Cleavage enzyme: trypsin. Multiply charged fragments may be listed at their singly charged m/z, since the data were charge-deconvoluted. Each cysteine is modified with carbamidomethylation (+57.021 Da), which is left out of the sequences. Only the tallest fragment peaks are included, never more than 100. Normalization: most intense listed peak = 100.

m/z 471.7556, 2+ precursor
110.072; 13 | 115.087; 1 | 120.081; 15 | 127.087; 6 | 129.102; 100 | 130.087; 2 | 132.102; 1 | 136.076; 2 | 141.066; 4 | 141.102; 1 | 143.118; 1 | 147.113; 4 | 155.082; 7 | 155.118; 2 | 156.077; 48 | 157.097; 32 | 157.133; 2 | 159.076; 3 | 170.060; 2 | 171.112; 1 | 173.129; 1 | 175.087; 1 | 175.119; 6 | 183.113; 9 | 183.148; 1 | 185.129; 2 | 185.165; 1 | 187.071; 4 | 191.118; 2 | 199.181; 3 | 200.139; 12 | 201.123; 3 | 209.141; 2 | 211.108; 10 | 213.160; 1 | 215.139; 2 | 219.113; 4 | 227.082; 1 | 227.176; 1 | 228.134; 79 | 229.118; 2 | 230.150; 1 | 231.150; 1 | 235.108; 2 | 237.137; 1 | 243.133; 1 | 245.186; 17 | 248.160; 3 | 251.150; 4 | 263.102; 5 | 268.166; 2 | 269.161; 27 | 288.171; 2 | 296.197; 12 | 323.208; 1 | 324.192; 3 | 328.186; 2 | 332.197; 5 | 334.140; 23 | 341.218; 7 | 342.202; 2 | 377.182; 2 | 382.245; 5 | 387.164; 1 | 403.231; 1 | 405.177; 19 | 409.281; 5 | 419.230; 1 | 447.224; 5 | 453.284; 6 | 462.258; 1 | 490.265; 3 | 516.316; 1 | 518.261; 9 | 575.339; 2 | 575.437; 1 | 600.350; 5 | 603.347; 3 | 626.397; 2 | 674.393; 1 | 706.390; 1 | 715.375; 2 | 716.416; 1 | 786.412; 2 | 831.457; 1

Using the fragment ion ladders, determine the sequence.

The precursor sits at m/z 471.7556 with charge 2+, so the neutral mass is 941.497 Da.

y series, read from the C-terminus, beginning at water plus a proton (19.018):
y1 156.077: +137.059 = H
y2 269.161: +113.084 = L/I
y3 382.245: +113.084 = L/I
y4 453.284: +71.039 = A
y5 600.350: +147.066 = F
y6 715.375: +115.025 = D
y7 786.412: +71.037 = A
How far from the last y ion to MH+? 156.09 = maybe R, or G + V; order not shown

For the b series, read from the N-terminus and start from a proton (1.007):
b? 157.097: +156.090 = maybe R, or G + V; order not shown
b? 228.134: +71.037 = A

From these steps alone: <156.090>ADFALLH. L stands for leucine or isoleucine, which have the same mass.

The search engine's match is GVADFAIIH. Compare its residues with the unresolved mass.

Gap 156.090 -> GV (156.090)
Its calculated mass is 941.497 Da, and the precursor gives 941.497.

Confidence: 99%
Fragment assignments:
129.10  a2
228.13  b3
156.08  y1
157.10  b2
269.16  y2
334.14  int. ADF
405.18  int. ADFA
120.08  imm. F
110.07  imm. H
200.14  a3
453.28  y4
332.20  int. FAI
447.22  int. DFAI
600.35  y5
382.25  y3
263.10  int. DF
219.11  int. FA
251.15  y2-18
187.07  int. AD
199.18  int. II-28
159.08  int. AD-28
235.11  int. DF-28
786.41  y7
157.13  int. AI-28
185.13  int. AI
191.12  int. FA-28
715.38  y6
143.12  int. VA-28
171.11  int. VA
227.18  int. II